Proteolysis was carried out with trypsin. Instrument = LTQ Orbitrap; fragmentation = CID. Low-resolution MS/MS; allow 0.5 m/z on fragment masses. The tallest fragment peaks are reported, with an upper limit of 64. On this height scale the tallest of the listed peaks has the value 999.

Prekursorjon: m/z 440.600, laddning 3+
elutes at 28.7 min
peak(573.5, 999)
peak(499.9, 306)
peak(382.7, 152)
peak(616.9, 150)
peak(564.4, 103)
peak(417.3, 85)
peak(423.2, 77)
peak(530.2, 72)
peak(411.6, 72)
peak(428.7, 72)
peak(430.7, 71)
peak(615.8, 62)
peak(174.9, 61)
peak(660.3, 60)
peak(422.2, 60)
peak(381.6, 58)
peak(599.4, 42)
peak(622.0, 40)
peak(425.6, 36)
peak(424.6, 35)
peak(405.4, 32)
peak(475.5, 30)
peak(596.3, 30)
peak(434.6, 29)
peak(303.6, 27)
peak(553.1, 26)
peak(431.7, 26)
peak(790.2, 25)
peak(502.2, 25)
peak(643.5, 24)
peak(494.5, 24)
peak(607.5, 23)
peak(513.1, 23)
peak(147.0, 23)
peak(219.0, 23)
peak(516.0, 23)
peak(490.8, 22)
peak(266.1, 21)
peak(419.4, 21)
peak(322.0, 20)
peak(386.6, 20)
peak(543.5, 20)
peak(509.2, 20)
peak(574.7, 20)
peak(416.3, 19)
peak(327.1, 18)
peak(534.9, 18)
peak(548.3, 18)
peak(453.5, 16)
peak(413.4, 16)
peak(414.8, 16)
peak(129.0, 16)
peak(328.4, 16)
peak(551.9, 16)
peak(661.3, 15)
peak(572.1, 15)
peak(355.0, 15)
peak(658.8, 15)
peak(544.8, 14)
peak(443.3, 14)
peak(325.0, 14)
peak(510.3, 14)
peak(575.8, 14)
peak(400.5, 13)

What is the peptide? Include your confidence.
SSFINKLINRK - secure, 99%

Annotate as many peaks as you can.
573.5: y(9)++; 499.9: y(8)++; 382.7: y(9)+++; 616.9: y(10)++; 564.4: y(9)-H2O++; 417.3: y(3); 530.2: y(4); 174.9: b(2); 643.5: y(5)

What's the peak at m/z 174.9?
The peak at m/z 174.9 is b(2): the first 2 residues (SS), charge 1+.

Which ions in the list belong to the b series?
b2.

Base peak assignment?
The peak at m/z 573.5 is y(9)++: the last 9 residues (FINKLINRK), charge 2+.

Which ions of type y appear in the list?
y3, y4, y5, y8, y9 and y10.